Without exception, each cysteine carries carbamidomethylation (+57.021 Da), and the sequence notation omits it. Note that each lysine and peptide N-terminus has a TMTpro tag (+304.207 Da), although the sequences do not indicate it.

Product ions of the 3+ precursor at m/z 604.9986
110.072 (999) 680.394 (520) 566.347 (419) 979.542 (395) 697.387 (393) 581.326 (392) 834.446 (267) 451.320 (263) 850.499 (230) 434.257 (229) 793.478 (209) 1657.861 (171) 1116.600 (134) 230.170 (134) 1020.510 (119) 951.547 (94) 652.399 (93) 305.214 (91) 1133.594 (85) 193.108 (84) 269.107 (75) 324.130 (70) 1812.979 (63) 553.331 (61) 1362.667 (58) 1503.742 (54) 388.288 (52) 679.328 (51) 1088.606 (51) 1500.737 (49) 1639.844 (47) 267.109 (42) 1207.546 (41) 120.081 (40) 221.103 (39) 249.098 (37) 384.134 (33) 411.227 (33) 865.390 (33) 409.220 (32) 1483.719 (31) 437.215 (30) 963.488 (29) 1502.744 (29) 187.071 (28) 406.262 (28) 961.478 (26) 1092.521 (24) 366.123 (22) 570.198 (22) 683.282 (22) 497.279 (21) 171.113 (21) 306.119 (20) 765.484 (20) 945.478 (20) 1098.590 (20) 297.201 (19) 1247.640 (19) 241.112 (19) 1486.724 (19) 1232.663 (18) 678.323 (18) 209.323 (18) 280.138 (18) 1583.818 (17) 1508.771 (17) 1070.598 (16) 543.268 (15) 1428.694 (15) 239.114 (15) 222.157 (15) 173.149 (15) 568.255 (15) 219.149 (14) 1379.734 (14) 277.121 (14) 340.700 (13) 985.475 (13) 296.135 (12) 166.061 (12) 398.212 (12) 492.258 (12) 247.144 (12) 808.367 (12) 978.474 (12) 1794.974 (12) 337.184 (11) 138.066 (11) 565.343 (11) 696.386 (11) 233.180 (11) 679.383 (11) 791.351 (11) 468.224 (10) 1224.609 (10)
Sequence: EFVLGEHMDK
How sure: 99%
Elemental formula: C69[13C]14H131N15[15N]4O23S
Theoretical neutral mass: 1811.9737 Da
Matched intensity: 80%
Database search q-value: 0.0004
Organism: Python bivittatus
Neutral mass: 1811.974 Da
Fragment matches:
| m/z | ion |
|---|---|
| 451.320 | y1 |
| 566.347 | y2 |
| 697.387 | y3 |
| 834.446 | y4 |
| 963.488 | y5 |
| 1020.510 | y6 |
| 1133.594 | y7 |
| 1232.663 | y8 |
| 1379.734 | y9 |
| 434.257 | b1 |
| 581.326 | b2 |
| 680.394 | b3 |
| 793.478 | b4 |
| 850.499 | b5 |
| 979.542 | b6 |
| 1116.600 | b7 |
| 1247.640 | b8 |
| 1362.667 | b9 |
| 679.383 | y3-H2O |
| 945.478 | y5-H2O |
| 1098.590 | b7-H2O |
| 406.262 | a1 |
| 553.331 | a2 |
| 652.399 | a3 |
| 765.484 | a4 |
| 951.547 | a6 |
| 1088.606 | a7 |
| 1812.979 | precursor |
| 171.113 | int. LG |
| 187.071 | int. GE |
| 219.149 | int. FV-CO |
| 239.114 | int. EH-CO |
| 241.112 | int. HM-CO |
| 247.144 | int. FV |
| 249.098 | int. EH-H2O |
| 267.109 | int. EH |
| 269.107 | int. HM |
| 306.119 | int. GEH-H2O |
| 324.130 | int. GEH |
| 384.134 | int. HMD |
| 437.215 | int. LGEH |
| 110.072 | imm(H) |
| 120.081 | imm(F) |
| 305.214 | cleaved tag |

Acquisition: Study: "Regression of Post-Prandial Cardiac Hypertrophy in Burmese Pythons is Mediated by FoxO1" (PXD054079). Source organism: Python bivittatus. The sample: material: heart ventricle tissue; mixed: pooled feeding timepoints (TMT multiplex). Digestion of the proteins employed trypsin. Source instrument: Q Exactive HF-X. Where isotope peaks gave a fragment's charge, it was converted to its singly charged m/z.